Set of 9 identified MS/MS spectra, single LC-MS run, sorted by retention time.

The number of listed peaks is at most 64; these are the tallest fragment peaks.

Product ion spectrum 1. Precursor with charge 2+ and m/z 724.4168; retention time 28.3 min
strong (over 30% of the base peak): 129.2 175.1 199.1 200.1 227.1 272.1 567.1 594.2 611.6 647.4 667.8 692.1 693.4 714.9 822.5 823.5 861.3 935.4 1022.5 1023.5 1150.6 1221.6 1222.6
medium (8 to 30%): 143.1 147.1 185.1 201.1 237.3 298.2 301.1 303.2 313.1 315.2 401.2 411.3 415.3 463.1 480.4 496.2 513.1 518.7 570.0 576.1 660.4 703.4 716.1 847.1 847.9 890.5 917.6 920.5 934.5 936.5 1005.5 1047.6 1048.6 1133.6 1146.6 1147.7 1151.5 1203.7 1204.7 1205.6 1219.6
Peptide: ILAQSIEVYQRK - 0.99
Molecular formula: C65H110N18O19 | Theoretical neutral mass: 1446.8195 Da | Intensity explained: 49% | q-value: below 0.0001 | Order not fixed by the main ion series: Y9-Q10
What each peak is: y(1) 147.1 | y(2) 303.2 | y(4) 594.2 | y(5) 693.4 | y(6) 822.5 | y(7) 935.4 | y(8) 1022.5 | y(9) 1150.6 | y(10) 1221.6 | y(10)++ 611.6 | y(11)++ 667.8 | b(2) 227.1 | b(3) 298.2 | y(8)-NH3 1005.5 | b(5)-NH3 496.2 | a(2) 199.1 | y(6) M+1 823.5 | y(7) M+1 936.5 | y(8) M+1 1023.5 | y(9) M+1 1151.5 | y(10) M+1 1222.6

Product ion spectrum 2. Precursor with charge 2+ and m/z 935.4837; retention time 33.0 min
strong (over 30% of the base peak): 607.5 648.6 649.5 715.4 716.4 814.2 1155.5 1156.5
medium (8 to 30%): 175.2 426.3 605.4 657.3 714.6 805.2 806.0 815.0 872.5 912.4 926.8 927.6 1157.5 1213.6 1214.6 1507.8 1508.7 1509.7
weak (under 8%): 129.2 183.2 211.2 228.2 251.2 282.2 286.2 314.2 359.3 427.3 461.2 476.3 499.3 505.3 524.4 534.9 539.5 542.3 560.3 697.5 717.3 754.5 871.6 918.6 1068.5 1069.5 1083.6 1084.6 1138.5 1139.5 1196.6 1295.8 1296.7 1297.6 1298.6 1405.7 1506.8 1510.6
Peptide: KDQGIDLRNDPLAMQR - 0.99
Molecular formula: C77H132N26O26S | Theoretical neutral mass: 1868.9527 Da | Intensity explained: 51% | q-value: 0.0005 | Order not fixed by the main ion series: Q3-I5, L7-D10, P11-L12, A13-Q15
What each peak is: y(1) 175.2 | y(4) 505.3 | y(6) 715.4 | y(10) 1213.6 | y(10)++ 607.5 | y(14)++ 814.2 | y(15)++ 871.6 | b(5) 542.3 | b(6) 657.3 | b(10) 1155.5 | y(2)-NH3 286.2 | y(6)-H2O 697.5 | y(9)-NH3 1083.6 | y(10)-NH3 1196.6 | b(5)-H2O 524.4 | b(10)-NH3 1138.5 | prec-H2O++ 926.8 | y(6) M+1 716.4 | b(10)-NH3 M+1 1139.5 | b(10) M+1 1156.5 | y(10) M+1 1214.6

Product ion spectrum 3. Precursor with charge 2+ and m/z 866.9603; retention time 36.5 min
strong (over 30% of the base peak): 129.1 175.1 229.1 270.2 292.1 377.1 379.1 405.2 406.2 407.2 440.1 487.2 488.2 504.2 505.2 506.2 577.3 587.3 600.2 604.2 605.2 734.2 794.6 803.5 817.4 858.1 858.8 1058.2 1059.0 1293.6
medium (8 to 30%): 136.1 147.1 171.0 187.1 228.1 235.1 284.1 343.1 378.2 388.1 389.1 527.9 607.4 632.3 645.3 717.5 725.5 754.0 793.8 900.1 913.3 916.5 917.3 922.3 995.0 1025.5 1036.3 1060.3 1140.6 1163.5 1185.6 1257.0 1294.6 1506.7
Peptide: ARYLSLLPYTDRHQ - 0.90
Molecular formula: C78H121N23O22 | Theoretical neutral mass: 1731.9057 Da | Intensity explained: 26% | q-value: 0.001 | Order not fixed by the main ion series: A1-R2, Y3-L4, S5-L7, P8-D11
What each peak is: y(1) 147.1 | y(2) 284.1 | y(3) 440.1 | y(7) 916.5 | b(2) 228.1 | b(4) 504.2 | b(7) 817.4 | b(11) 1293.6 | b(12)++ 725.5 | y(1)-H2O 129.1 | b(4)-NH3 487.2 | prec-H2O++ 858.1 | prec-NH3++ 858.8 | Imm-Y 136.1 | b(11) M+1 1294.6

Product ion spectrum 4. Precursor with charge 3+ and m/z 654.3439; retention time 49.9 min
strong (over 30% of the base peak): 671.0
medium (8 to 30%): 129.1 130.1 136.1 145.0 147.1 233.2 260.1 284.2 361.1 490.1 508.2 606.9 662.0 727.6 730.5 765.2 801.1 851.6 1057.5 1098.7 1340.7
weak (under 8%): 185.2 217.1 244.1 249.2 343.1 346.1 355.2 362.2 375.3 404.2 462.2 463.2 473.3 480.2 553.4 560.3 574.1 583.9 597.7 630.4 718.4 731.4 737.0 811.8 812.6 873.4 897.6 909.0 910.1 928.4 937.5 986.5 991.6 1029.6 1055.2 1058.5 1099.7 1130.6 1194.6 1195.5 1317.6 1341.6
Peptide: SGDTFIPLYDRVEIAHK - 0.99
Molecular formula: C89H137N23O27 | Theoretical neutral mass: 1960.0054 Da | Intensity explained: 56% | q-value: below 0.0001 | Order not fixed by the main ion series: P7-L8, Y9-I14
What each peak is: y(1) 147.1 | y(2) 284.2 | y(3) 355.2 | y(9) 1130.6 | y(11) 1340.7 | y(11)++ 671.0 | y(12)++ 727.6 | y(13)++ 801.1 | y(14)++ 851.6 | y(15)++ 909.0 | y(16)++ 937.5 | b(2) 145.0 | b(3) 260.1 | b(4) 361.1 | b(5) 508.2 | y(1)-H2O 129.1 | y(11)-H2O++ 662.0 | b(4)-H2O 343.1 | b(5)-H2O 490.1 | a(5) 480.2 | Imm-Y 136.1 | y(11) M+1 1341.6

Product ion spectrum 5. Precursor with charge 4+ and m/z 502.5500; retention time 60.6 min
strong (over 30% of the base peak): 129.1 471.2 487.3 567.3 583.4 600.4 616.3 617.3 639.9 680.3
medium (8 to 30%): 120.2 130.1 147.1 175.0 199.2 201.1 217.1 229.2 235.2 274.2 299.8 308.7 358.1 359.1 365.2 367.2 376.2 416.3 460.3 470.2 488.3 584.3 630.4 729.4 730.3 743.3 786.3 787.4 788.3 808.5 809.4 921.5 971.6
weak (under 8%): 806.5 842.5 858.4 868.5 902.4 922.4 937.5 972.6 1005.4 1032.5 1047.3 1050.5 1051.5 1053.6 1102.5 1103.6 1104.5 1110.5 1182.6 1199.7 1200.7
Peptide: RPIAEIKPMELLEALRK - 0.99
Molecular formula: C90H159N25O24S | Theoretical neutral mass: 2006.1711 Da | Intensity explained: 62% | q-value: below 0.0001 | Order not fixed by the main ion series: R1-I3, A4-E5, P8-M9, L15-R16
What each peak is: y(1) 147.1 | y(3) 416.3 | y(4) 487.3 | y(5) 616.3 | y(5)++ 308.7 | y(6) 729.4 | y(6)++ 365.2 | y(7) 842.5 | y(8) 971.6 | y(10) 1199.7 | y(10)++ 600.4 | b(3) 367.2 | b(5) 567.3 | b(6) 680.3 | b(7) 808.5 | b(10)++ 583.4 | b(11)++ 639.9 | y(4)-NH3 470.2 | y(15)-H2O++ 868.5 | b(14)-H2O++ 787.4 | a(1) or y(1)-H2O 129.1 | y(5) M+1 617.3 | y(6) M+1 730.3 | b(7) M+1 809.4 | y(8) M+1 972.6 | y(10) M+1 1200.7

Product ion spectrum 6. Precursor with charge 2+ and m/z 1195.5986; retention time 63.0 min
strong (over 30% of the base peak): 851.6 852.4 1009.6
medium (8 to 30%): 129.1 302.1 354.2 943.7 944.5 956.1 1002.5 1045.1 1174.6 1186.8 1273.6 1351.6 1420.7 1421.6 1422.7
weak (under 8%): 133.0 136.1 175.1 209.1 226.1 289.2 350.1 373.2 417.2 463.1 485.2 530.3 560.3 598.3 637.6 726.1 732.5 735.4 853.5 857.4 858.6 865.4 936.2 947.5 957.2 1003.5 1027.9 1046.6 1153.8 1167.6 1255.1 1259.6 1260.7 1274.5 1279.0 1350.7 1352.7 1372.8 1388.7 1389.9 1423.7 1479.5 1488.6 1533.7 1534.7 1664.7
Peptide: MGIAPQQMLFVGDSRNDIQAAK - 0.99
Molecular formula: C102H168N30O32S2 | Theoretical neutral mass: 2389.1882 Da | Intensity explained: 33% | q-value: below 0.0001 | Order not fixed by the main ion series: M1-I3, P5-Q6, F10-V11, G12-D13, S14-D17, A20-K22
What each peak is: y(3) 289.2 | y(4) 417.2 | y(5) 530.3 | y(9) 1002.5 | y(11) 1174.6 | y(13) 1420.7 | y(14) 1533.7 | y(15) 1664.7 | y(18)++ 1009.6 | y(19)++ 1045.1 | b(3) 302.1 | b(4) 373.2 | b(6) 598.3 | b(8) 857.4 | b(13) 1388.7 | y(1)-H2O 129.1 | b(12) or y(12) 1273.6 | prec-H2O++ 1186.8 | b(8) M+1 858.6 | y(9) M+1 1003.5 | y(14) M+1 1534.7

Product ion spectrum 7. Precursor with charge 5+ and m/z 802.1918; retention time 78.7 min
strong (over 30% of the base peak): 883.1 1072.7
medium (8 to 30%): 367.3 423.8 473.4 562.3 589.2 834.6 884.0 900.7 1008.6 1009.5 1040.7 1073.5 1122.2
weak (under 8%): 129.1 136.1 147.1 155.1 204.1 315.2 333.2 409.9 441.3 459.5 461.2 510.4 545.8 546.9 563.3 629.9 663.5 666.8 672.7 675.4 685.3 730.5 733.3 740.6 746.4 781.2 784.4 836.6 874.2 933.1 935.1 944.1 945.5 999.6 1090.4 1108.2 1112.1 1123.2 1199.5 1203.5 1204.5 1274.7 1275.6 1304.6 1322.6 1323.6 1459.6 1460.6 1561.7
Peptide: M(+15.99)RHYEIVFMVHPDQSEQVPGMIERYTAAITGAEGK - 0.99
Molecular formula: C175H272N48O54S3 | Theoretical neutral mass: 4005.9176 Da | Intensity explained: 71% | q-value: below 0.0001 | Order not fixed by the main ion series: M1-H3, Y4-E5, M9-V10, P12-D13, G20-M21, I22-A27, G31-A32
What each peak is: y(1) 147.1 | y(2) 204.1 | y(3) 333.2 | y(5) 461.2 | y(6) 562.3 | y(7) 675.4 | y(8) 746.4 | y(14)++ 740.6 | y(16)++ 834.6 | y(17)++ 883.1 | y(17)+++ 589.2 | y(24)++ 1274.7 | b(3) 441.3 | b(5) 733.3 | b(5)++ 367.3 | b(6)++ 423.8 | b(7) 945.5 | b(7)++ 473.4 | b(8)++ 546.9 | b(10) 1322.6 | b(11) 1459.6 | b(11)++ 730.5 | b(13)++ 836.6 | b(14)++ 900.7 | b(15)++ 944.1 | b(16)++ 1008.6 | b(17)++ 1072.7 | b(18)++ 1122.2 | y(1)-H2O 129.1 | y(3)-H2O 315.2 | b(10)-H2O 1304.6 | Imm-Y 136.1 | y(6) M+1 563.3 | b(10) M+1 1323.6 | b(11) M+1 1460.6

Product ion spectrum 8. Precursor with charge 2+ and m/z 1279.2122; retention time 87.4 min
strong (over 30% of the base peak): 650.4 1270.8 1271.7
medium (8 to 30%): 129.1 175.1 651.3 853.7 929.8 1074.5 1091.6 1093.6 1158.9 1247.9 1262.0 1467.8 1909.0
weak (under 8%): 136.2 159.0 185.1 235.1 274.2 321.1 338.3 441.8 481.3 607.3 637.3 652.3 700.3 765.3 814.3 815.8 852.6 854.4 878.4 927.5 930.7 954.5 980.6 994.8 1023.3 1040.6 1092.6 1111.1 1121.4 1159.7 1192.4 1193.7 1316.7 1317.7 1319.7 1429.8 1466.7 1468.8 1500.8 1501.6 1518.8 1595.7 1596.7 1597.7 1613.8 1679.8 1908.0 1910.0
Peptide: LKGNTGENLLALLEGRLDNVVYR - 0.99
Molecular formula: C112H189N33O35 | Theoretical neutral mass: 2556.4024 Da | Intensity explained: 43% | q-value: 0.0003 | Order not fixed by the main ion series: L1-K2, G3-E7, A11-E14, G15-R16, N19-V21
What each peak is: y(1) 175.1 | y(2) 338.3 | y(5) 650.4 | y(6) 765.3 | y(7) 878.4 | y(9) 1091.6 | y(16)++ 929.8 | y(21)++ 1158.9 | b(7) 700.3 | b(8) 814.3 | b(9) 927.5 | b(10) 1040.6 | b(14) 1466.7 | b(16) 1679.8 | b(18) 1908.0 | b(18)++ 954.5 | y(2)-NH3 321.1 | y(9)-NH3 1074.5 | y(11)-NH3 1316.7 | y(12)-NH3 1429.8 | y(13)-NH3 1500.8 | y(14)-NH3 1613.8 | b(11)-H2O 1093.6 | b(13)-H2O 1319.7 | Imm-Y 136.2 | y(5) M+1 651.3 | y(9) M+1 1092.6 | y(11)-NH3 M+1 1317.7 | y(13)-NH3 M+1 1501.6

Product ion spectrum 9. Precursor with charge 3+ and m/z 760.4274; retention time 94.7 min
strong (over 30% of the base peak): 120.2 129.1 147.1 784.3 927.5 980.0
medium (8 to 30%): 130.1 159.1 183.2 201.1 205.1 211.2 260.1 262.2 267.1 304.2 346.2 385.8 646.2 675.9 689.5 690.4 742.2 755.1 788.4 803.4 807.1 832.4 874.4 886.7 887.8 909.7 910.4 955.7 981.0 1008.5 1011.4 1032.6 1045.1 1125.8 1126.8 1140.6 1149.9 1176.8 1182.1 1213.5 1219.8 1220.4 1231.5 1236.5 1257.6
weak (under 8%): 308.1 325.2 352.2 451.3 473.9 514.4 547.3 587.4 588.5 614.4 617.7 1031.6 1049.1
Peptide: ESEVLRLFAEGFLVTEIAKK - 0.90
Molecular formula: C105H171N25O31 | Theoretical neutral mass: 2278.2573 Da | Intensity explained: 19% | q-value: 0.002 | Order not fixed by the main ion series: E1-G11, T15-K19
What each peak is: y(1) 147.1 | y(6) 689.5 | y(7) 788.4 | y(8)++ 451.3 | b(11) 1231.5 | y(1)-H2O 129.1 | y(9)-NH3 1031.6 | y(3) or b(3) 346.2 | Imm-F 120.2 | y(6) M+1 690.4

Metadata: The digest was prepared with trypsin. Acquired on Orbitrap Fusion with HCD. MS2 resolution: low (0.5 m/z tolerance).